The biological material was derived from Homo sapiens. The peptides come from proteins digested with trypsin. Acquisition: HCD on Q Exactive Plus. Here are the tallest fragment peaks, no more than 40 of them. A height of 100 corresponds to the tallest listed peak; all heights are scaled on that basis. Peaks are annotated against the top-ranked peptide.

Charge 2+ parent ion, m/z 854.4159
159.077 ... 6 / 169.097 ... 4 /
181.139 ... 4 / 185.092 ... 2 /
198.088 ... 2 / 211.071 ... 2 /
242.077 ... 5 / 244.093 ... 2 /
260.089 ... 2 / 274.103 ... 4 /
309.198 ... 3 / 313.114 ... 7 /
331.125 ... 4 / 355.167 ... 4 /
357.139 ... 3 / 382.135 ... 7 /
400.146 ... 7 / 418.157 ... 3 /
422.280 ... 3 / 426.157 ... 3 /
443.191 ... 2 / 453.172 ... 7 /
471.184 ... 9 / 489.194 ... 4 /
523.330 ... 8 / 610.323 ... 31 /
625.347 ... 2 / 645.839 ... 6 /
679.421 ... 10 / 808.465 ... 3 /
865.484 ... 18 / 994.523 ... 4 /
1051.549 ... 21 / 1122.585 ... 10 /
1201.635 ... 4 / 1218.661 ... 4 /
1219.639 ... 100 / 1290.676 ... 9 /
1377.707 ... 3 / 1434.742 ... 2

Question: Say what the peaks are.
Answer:
| m/z | ion |
|---|---|
| 159.077 | b2 |
| 169.097 | internal-AP |
| 181.139 | y1 |
| 242.077 | internal-DGS-H2O |
| 244.093 | internal-ADG |
| 260.089 | internal-DGS |
| 274.103 | b3 |
| 309.198 | y2 |
| 313.114 | b4-H2O |
| 331.125 | b4 |
| 400.146 | b5-H2O |
| 418.157 | b5 |
| 422.280 | y3 |
| 471.184 | b6-H2O |
| 489.194 | b6 |
| 523.330 | y4 |
| 610.323 | y12^2 |
| 645.839 | y13^2 |
| 679.421 | y6 |
| 808.465 | y7 |
| 865.484 | y8 |
| 994.523 | y9 |
| 1051.549 | y10 |
| 1122.585 | y11 |
| 1201.635 | y12-H2O |
| 1219.639 | y12 |
| 1290.676 | y13 |
| 1377.707 | y14 |
| 1434.742 | y15 |

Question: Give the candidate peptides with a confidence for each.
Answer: SADGSAPAGEGEGVTLQR(+6)
How sure: 0.99

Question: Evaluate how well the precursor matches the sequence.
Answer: Calculation gives m/z 854.4156, hence an error of +0.3 ppm.

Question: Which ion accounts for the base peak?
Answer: Ion: y12. m/z: 1219.639. Corresponds to the last 12 residues (PAGEGEGVTLQR), charge 1+.